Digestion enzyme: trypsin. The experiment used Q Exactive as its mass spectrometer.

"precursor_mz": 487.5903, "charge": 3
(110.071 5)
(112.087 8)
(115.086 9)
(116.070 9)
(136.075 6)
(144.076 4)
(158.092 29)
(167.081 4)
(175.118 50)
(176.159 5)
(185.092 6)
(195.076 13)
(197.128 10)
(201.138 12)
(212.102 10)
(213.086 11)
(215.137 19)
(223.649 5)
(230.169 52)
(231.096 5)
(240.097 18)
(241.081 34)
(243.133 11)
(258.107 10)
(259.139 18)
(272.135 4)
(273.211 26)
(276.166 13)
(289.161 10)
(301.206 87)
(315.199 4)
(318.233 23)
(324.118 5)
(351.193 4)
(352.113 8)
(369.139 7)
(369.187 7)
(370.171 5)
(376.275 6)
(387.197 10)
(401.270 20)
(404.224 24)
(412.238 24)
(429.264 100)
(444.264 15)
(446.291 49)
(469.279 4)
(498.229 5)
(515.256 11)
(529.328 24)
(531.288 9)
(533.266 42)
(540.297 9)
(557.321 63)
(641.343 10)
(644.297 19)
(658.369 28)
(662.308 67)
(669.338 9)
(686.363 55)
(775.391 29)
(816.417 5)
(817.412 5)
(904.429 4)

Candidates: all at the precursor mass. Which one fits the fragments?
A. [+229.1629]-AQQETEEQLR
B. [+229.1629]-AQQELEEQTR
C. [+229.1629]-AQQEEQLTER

B, [+229.1629]-AQQELEEQTR.

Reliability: near certain
What each peak is:
175.118  y1
276.166  y2
404.224  y3
533.266  y4
662.308  y5
775.391  y6
904.429  y7
301.206  b1
429.264  b2
557.321  b3
686.363  b4
158.092  y1-NH3
259.139  y2-NH3
387.197  y3-NH3
515.256  y4-H2O
644.297  y5-H2O
412.238  b2-NH3
540.297  b3-NH3
669.338  b4-NH3
273.211  a1
401.270  a2
529.328  a3
658.369  a4
215.137  int. EL-CO
240.097  int. QE-H2O
243.133  int. EL
258.107  int. QE
112.087  imm(R-NH3)
230.169  intact tag